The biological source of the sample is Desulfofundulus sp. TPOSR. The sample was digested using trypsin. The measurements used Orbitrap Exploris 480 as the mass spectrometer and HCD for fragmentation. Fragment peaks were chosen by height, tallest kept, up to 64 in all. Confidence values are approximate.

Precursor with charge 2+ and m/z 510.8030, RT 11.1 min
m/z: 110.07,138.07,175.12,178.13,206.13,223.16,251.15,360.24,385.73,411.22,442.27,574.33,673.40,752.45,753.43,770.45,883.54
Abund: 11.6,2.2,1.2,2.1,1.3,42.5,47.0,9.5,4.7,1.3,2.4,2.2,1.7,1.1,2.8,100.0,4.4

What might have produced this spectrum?
HLPVVDKGR
Posterior probability: 0.99
Lower-ranked matches: none

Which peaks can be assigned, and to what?
770.45	y7
251.15	b2
223.16	a2
110.07	immonium H
360.24	y3
385.73	y7 2+
883.54	y8
753.43	y7-NH3
442.27	y8 2+
574.33	y5
673.40	y6
411.22	int. PVVD
175.12	y1
752.45	y7-H2O